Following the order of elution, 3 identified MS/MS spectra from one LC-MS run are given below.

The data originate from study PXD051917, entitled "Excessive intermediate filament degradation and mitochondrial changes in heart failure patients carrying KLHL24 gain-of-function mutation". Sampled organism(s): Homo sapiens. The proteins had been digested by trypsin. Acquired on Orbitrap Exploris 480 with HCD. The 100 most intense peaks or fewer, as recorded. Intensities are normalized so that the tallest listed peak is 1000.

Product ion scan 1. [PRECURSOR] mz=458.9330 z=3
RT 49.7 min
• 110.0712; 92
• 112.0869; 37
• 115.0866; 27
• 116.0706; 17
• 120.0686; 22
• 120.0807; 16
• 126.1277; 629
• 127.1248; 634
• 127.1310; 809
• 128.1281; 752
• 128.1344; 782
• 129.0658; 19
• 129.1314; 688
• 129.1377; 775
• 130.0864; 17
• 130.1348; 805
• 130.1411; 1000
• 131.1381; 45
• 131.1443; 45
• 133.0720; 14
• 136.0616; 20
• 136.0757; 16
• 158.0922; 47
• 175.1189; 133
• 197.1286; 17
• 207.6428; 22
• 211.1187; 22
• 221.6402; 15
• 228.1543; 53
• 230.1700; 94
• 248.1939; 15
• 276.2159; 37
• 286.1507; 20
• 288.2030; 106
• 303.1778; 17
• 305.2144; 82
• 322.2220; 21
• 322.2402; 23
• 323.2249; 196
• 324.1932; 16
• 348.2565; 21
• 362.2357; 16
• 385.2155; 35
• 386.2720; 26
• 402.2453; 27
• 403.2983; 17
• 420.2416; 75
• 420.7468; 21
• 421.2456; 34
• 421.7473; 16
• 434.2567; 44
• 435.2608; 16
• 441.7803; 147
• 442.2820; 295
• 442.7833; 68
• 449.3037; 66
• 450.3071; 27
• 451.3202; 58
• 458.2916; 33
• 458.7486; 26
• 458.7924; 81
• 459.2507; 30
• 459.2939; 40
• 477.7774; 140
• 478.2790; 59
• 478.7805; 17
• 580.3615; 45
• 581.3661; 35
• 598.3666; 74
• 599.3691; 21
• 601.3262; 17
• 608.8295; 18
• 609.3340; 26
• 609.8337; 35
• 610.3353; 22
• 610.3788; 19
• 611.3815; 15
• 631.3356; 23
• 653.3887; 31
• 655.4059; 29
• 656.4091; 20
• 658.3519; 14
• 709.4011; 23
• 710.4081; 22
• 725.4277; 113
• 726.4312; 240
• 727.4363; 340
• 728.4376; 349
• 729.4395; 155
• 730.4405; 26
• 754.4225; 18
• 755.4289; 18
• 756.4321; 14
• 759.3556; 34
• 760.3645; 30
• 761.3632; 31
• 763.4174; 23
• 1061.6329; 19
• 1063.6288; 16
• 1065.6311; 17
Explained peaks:
| m/z | ion |
|---|---|
| 130.1411 | reporter |
| 127.1310 | reporter |
| 130.1348 | reporter |
| 128.1344 | reporter |
| 129.1377 | reporter |
| 128.1281 | reporter |
| 129.1314 | reporter |
| 127.1248 | reporter |
| 126.1277 | reporter |
| 477.7774 | y9++ |
| 175.1189 | y1 |
| 305.2144 | intact tag |
| 420.2416 | b1 |
| 598.3666 | y6 |
| 478.2790 | y9++ isotope |
| 158.0922 | y1-NH3 |
| 131.1443 | reporter |
| 131.1381 | reporter |
| 112.0869 | immonium R-NH3 |
| 385.2155 | y4-NH3 |
| 421.2456 | b1 isotope |
| 402.2453 | y4 |
| 709.4011 | y7-H2O |
| 710.4081 | y7-H2O isotope |
| 599.3691 | y6 isotope |
| 286.1507 | y3-NH3 |
| 478.7805 | y9++ 2nd isotope |
| 303.1778 | y3 |
| 324.1932 | b3++ |
Sequences that fit:
* (tmtpro)-DAREPVVGAR via the M+1 peak, 0.99
Chemical formula: C52[13C]7H101N17[15N]2O18; Monoisotopic mass: 1372.7748 Da; Protein's organism: Homo sapiens

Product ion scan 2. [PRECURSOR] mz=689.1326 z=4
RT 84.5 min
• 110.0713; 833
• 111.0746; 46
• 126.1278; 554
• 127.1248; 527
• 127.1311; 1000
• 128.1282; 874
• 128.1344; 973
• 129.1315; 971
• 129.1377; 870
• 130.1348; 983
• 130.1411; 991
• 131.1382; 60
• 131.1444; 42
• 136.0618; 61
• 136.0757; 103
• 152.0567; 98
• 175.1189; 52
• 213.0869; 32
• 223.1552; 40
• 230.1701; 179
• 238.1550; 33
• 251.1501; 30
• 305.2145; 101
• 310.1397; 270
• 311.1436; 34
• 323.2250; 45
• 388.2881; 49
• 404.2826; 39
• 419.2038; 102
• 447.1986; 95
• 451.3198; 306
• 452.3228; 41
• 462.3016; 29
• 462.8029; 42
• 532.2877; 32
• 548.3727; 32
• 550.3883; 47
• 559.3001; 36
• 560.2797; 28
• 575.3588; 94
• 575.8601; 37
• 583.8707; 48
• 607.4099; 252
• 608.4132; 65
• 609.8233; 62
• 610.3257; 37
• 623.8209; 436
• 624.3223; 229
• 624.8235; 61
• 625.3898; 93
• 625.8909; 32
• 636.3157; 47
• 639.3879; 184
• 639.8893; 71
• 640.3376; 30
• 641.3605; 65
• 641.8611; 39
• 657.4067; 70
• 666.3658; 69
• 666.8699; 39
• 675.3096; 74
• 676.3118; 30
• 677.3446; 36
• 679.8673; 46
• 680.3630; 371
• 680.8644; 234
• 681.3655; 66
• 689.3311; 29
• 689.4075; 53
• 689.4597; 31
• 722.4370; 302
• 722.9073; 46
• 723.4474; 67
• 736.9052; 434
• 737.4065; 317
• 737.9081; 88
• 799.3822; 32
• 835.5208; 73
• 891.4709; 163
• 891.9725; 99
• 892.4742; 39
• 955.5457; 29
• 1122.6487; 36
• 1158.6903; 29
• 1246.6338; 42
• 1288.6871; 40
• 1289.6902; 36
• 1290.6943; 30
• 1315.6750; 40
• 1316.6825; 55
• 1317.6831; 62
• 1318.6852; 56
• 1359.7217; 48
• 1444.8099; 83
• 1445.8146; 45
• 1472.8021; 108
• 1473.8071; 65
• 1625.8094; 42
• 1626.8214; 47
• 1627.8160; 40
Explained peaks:
| m/z | ion |
|---|---|
| 127.1311 | reporter |
| 130.1411 | reporter |
| 130.1348 | reporter |
| 128.1344 | reporter |
| 129.1315 | reporter |
| 128.1282 | reporter |
| 129.1377 | reporter |
| 110.0713 | immonium H |
| 126.1278 | reporter |
| 127.1248 | reporter |
| 623.8209 | b8++ |
| 736.9052 | b10++ |
| 680.3630 | b9++ |
| 737.4065 | b10++ isotope |
| 451.3198 | y1 |
| 722.4370 | y4 |
| 310.1397 | internal PPD |
| 607.4099 | y3 |
| 680.8644 | b9++ isotope |
| 624.3223 | b8++ isotope |
| 891.4709 | b13++ |
| 1472.8021 | b10 |
| 305.2145 | intact tag |
| 891.9725 | b13++ isotope |
| 447.1986 | internal PPDH |
| 737.9081 | b10++ 2nd isotope |
| 1444.8099 | a10 |
| 675.3096 | internal PPDHLN(deam) |
| 835.5208 | y5 |
| 681.3655 | b9++ 2nd isotope |
| 641.3605 | y9++ |
| 608.4132 | y3 isotope |
| 1473.8071 | b10 isotope |
| 624.8235 | b8++ 2nd isotope |
| 131.1382 | reporter |
| 1359.7217 | b9 |
| 550.3883 | y2 |
| 111.0746 | immonium H isotope |
| 1445.8146 | a10 isotope |
| 131.1444 | reporter |
| 1246.6338 | b8 |
| 452.3228 | y1 isotope |
| 223.1552 | internal HL-CO |
| 641.8611 | y9++ isotope |
| 892.4742 | b13++ 2nd isotope |
| 404.2826 | b1 |
| 559.3001 | b7++ |
| 311.1436 | internal PPD isotope |
| 213.0869 | internal PD |
| 251.1501 | internal HL |
| 676.3118 | internal PPDHLN(deam) isotope |
| 640.3376 | b14+++ |
| 955.5457 | y6-NH3 |
| 560.2797 | internal PPDHL |
Sequences that fit:
* (tmtpro)-VANREENEILPPDHLN(deam)GVK(tmtpro), 0.99
Chemical formula: C108[13C]14H199N29[15N]4O38; Monoisotopic mass: 2752.5005 Da; Protein's organism: Homo sapiens

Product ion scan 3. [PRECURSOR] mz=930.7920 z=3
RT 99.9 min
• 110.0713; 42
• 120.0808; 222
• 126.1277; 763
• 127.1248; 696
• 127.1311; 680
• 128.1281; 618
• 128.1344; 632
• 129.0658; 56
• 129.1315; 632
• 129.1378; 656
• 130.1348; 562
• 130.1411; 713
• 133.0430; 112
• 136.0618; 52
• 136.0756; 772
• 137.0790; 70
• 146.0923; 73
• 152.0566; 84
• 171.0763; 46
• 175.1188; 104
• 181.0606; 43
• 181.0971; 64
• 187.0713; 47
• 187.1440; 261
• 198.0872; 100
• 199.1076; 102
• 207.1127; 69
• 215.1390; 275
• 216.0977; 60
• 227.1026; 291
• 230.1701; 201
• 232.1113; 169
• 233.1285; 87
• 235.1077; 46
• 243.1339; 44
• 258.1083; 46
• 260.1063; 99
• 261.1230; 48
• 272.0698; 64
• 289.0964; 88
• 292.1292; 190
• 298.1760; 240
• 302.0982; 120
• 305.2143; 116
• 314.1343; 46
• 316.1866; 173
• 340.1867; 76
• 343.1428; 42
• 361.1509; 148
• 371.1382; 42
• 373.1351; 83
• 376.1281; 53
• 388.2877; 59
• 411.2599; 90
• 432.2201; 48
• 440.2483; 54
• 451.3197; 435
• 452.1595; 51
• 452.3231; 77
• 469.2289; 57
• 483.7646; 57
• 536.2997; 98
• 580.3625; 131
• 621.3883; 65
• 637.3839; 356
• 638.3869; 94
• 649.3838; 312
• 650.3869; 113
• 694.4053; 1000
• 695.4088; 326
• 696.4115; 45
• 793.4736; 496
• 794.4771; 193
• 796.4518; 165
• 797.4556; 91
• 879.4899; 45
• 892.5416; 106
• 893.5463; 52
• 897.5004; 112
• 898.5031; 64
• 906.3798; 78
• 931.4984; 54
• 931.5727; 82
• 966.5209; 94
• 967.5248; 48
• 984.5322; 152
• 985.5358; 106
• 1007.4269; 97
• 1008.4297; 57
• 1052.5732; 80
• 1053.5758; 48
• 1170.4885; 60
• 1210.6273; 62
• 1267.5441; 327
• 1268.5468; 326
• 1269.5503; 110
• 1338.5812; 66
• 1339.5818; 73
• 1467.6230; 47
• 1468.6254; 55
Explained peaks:
| m/z | ion |
|---|---|
| 694.4053 | y4 |
| 136.0756 | immonium Y |
| 126.1277 | reporter |
| 130.1411 | reporter |
| 127.1248 | reporter |
| 127.1311 | reporter |
| 129.1378 | reporter |
| 129.1315 | reporter |
| 128.1344 | reporter |
| 128.1281 | reporter |
| 130.1348 | reporter |
| 793.4736 | y5 |
| 451.3197 | y1 |
| 637.3839 | y3 |
| 695.4088 | y4 isotope |
| 215.1390 | b2 |
| 187.1440 | a2 |
| 298.1760 | b3-H2O |
| 794.4771 | y5 isotope |
| 292.1292 | internal YQ |
| 316.1866 | b3 |
| 232.1113 | internal C(cam)V-CO |
| 361.1509 | internal C(cam)SL |
| 580.3625 | y2 |
| 302.0982 | internal ADD |
| 305.2143 | intact tag |
| 133.0430 | immonium C(cam) |
| 892.5416 | y6 |
| 198.0872 | internal SQ-H2O |
| 260.1063 | internal C(cam)V |
| 638.3869 | y3 isotope |
| 411.2599 | b4-H2O |
| 289.0964 | internal QC(cam) |
| 373.1351 | internal ADDA |
| 1052.5732 | y7 |
| 452.3231 | y1 isotope |
| 137.0790 | immonium Y isotope |
| 207.1127 | internal AY-CO |
| 216.0977 | internal SQ |
| 376.1281 | internal SQC(cam) |
| 893.5463 | y6 isotope |
| 452.1595 | internal YQC(cam) |
| 1053.5758 | y7 isotope |
| 187.0713 | internal AD |
| 258.1083 | internal DAA |
| 235.1077 | internal AY |
| 696.4115 | y4 2nd isotope |
| 343.1428 | internal C(cam)SL-H2O |
Sequences that fit:
* TLTISQC(cam)SLADDAAYQC(cam)VVGGEK(tmtpro), 0.90
Chemical formula: C111[13C]7H193N29[15N]2O42S2; Monoisotopic mass: 2789.3536 Da; Protein's organism: Homo sapiens